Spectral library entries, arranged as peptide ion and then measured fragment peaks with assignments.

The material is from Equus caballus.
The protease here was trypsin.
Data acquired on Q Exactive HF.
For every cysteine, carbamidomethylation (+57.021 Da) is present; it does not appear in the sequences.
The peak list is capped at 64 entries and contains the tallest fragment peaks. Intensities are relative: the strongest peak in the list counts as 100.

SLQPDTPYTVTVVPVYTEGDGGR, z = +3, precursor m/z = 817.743
1. ion at 136.076, 9 "imm(Y)"
2. ion at 159.092, 4
3. ion at 169.134, 21 "internal VP-CO"
4. ion at 173.129, 53 "a2"
5. ion at 175.120, 4 "y1"
6. ion at 177.611, 2
7. ion at 178.054, 3
8. ion at 179.200, 2
9. ion at 183.113, 3 "b2-H2O"
10. ion at 188.150, 2
11. ion at 196.308, 2
12. ion at 197.129, 13 "internal VP"
13. ion at 199.181, 4
14. ion at 201.124, 31 "b2"
15. ion at 213.087, 3 "internal PD"
16. ion at 227.176, 4
17. ion at 238.216, 2
18. ion at 261.125, 3 "internal PY"
19. ion at 284.161, 4
20. ion at 289.162, 39 "y3"
21. ion at 296.125, 4 "internal PDT-H2O"
22. ion at 303.754, 21
23. ion at 303.774, 4
24. ion at 314.136, 6 "internal PDT"
25. ion at 326.244, 3
26. ion at 329.183, 12 "b3"
27. ion at 344.162, 10 "internal TPY-H2O"
28. ion at 362.173, 5 "internal TPY"
29. ion at 419.223, 2
30. ion at 443.229, 10
31. ion at 457.217, 2
32. ion at 461.211, 9 "y5"
33. ion at 461.242, 5 "internal PYTV"
34. ion at 482.726, 2
35. ion at 496.241, 2
36. ion at 544.276, 10
37. ion at 574.248, 3 "internal PDTPY"
38. ion at 639.281, 3
39. ion at 643.350, 4
40. ion at 657.286, 5
41. ion at 658.894, 3
42. ion at 691.299, 9 "y7"
43. ion at 695.447, 3
44. ion at 738.345, 4
45. ion at 756.358, 6
46. ion at 774.365, 2
47. ion at 839.392, 3
48. ion at 854.368, 22 "y8"
49. ion at 857.401, 6
50. ion at 953.432, 3 "y9"
51. ion at 954.432, 4
52. ion at 985.464, 4 "b9-H2O"
53. ion at 1003.482, 3 "b9"
54. ion at 1033.476, 3
55. ion at 1050.488, 100 "y10"
56. ion at 1149.555, 18 "y11"
57. ion at 1248.623, 5 "y12"
58. ion at 1275.720, 3
59. ion at 1330.815, 3
60. ion at 1349.660, 5 "y13"
61. ion at 1527.823, 2
62. ion at 1944.628, 3
63. ion at 2264.961, 3
64. ion at 2281.202, 3
How sure: near certain